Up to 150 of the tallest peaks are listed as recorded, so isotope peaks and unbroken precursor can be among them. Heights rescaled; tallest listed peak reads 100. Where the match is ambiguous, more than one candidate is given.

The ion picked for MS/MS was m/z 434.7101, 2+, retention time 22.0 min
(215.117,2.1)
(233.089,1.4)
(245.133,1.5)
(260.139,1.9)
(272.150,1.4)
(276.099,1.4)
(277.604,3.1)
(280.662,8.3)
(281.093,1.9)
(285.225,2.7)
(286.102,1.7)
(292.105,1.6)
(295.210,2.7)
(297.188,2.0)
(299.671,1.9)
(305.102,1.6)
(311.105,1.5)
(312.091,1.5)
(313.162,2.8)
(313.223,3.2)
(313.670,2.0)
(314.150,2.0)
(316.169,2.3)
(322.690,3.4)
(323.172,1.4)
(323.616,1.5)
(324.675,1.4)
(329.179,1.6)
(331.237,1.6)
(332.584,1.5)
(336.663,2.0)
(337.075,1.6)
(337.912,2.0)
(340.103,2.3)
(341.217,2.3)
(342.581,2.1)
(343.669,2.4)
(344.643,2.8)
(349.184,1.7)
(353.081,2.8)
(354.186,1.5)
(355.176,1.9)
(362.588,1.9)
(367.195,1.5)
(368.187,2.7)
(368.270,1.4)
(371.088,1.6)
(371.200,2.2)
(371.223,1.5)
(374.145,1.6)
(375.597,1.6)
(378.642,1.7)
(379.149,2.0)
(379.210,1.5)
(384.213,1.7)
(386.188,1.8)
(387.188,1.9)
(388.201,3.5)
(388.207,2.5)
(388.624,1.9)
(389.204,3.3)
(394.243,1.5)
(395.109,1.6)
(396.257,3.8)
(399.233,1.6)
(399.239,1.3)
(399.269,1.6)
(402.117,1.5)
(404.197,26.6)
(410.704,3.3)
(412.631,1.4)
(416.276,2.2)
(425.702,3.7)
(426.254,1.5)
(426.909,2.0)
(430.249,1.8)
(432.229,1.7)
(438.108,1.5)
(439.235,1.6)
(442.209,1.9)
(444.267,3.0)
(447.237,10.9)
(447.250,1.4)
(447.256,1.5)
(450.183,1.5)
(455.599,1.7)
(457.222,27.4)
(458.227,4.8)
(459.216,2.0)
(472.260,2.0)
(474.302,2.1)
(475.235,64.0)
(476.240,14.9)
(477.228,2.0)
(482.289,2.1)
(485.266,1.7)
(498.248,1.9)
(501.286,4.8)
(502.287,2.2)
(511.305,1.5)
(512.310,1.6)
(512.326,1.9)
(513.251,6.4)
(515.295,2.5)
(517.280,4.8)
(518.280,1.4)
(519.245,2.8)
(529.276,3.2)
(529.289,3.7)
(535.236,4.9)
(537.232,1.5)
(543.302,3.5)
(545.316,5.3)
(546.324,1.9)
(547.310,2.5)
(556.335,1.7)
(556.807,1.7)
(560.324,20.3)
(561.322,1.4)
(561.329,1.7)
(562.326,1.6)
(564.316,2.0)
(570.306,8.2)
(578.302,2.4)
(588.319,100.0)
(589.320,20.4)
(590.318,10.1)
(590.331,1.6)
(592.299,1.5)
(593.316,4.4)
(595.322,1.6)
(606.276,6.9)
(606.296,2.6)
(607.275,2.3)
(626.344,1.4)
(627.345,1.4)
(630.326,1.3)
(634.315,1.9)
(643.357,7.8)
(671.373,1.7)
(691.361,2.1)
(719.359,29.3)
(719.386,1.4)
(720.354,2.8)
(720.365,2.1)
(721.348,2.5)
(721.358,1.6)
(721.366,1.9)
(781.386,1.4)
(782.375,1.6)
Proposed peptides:
* SGMKAIMM - secure
Mods: none | Precursor mass error: +4.6 ppm | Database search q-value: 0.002 | Protein: Acetyl-CoA acetyltransferase, mitochondrial (Acat1, Q8QZT1) | Position in protein: 125-132 | Protein's organism: Mus musculus | Neutral mass: 867.406 Da | Residues the ladder does not order: S1-M3
Marked peaks:
| m/z | ion |
|---|---|
| 588.319 | b6 |
| 475.235 | b5 |
| 719.359 | b7 |
| 457.222 | b5-H2O |
| 404.197 | b4 |
| 589.320 | b6 iso1 |
| 560.324 | a6 |
| 476.240 | b5 iso1 |
| 447.237 | a5 |
| 590.318 | b6 iso2 |
| 570.306 | b6-H2O |
| 458.227 | b5-H2O iso1 |
| 593.316 | y5 |
| 425.702 | parent-H2O++ |
| 388.201 | internal GMKA |
| 313.223 | internal KAI |
| 444.267 | internal MKAI |
| 316.169 | internal AIM |
| 691.361 | a7 |
| 720.365 | b7 iso1 |
| 721.366 | b7 iso2 |
| 386.188 | b4-H2O |
| 561.329 | a6 iso1 |
| 245.133 | internal IM |
| 561.322 | a6 iso1 |
| 276.099 | b3 |

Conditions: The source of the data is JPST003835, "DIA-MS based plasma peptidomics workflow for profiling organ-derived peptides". The analysed material came from Mus musculus. No protease step here; the peptides were measured undigested. Measurements were performed with timsTOF HT as the instrument.